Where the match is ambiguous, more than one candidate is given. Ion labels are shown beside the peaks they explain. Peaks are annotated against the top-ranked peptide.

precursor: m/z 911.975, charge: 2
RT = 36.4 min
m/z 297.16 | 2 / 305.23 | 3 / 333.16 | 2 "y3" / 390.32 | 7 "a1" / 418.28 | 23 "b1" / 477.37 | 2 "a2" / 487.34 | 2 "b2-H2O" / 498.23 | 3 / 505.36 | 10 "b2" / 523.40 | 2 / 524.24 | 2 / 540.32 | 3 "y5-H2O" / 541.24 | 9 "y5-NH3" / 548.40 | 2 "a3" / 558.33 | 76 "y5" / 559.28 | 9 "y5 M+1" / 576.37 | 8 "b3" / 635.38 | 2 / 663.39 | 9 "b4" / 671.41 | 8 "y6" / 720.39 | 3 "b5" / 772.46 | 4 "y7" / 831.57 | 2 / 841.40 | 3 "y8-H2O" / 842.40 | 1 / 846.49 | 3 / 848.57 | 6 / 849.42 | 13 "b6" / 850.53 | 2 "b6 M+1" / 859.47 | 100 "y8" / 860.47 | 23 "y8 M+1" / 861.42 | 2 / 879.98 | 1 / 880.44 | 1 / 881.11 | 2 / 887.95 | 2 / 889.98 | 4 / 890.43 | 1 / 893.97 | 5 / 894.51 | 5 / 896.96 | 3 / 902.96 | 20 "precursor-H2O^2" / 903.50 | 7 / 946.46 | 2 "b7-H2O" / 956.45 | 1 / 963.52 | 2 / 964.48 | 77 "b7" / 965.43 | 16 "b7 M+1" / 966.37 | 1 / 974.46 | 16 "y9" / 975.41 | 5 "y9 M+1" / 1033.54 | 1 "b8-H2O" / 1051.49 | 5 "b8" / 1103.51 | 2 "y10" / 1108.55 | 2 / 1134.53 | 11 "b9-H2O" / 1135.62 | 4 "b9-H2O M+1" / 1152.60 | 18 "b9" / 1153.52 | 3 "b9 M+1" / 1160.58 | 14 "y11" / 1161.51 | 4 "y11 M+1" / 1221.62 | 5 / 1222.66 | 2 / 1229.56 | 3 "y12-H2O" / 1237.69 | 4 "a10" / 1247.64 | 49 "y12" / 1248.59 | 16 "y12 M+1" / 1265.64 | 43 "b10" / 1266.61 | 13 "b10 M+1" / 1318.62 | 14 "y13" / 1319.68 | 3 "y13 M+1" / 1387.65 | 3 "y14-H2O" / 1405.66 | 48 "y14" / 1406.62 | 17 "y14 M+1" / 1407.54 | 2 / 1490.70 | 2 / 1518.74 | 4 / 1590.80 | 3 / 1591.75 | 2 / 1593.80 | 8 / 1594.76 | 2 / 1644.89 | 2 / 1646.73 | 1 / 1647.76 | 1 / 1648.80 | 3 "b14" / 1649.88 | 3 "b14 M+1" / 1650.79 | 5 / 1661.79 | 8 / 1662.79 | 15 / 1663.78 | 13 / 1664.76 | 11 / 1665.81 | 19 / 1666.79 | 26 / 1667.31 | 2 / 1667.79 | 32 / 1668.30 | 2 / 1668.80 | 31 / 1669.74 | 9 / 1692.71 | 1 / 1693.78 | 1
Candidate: (tmtpro)-LSASGEDSTIPQASR - firm
Mods: a TMTpro tag on the N-terminus | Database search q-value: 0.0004 | Protein match: B-cell lymphoma 6 protein (BCL6, P41182) | Location: 431-445 | Order not shown by the fragments: P11-Q12, A13-S14

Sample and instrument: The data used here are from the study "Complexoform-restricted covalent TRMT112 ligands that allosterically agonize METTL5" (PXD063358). Species: Homo sapiens. Chemical proteomic (activity-based protein profiling) study of bicyclopyrrolidine acrylamide stereoprobes to find proteins they engage stereoselectively in human cancer cells, leading to a TRMT112 ligand that acts only in the METTL5 complex. These runs are fractions of one TMT multiplex from protein-directed ABPP in Ramos cells pretreated with non-alkyne competitors or DMSO and then with stereomatched alkyne probes. Conditions of this sample: strain: Ramos; material: cells; extract: streptavidin enrichment of probe-labelled proteins (protein-directed ABPP); method: TMT multiplex, MS3, Orbitrap; multiplexed conditions: DMSO or competitors FWG-1A, FWG-1B, FWG-2A, FWG-2B (50 µM, 3 h) followed by alkyne probes FWG-3A, FWG-3B, FWG-4A, FWG-4B (10 µM, 1 h); fraction: 05. Enzymatic digestion was performed using trypsin. The fragments were produced by CID. The fragment scans are low resolution (about ±0.5 m/z).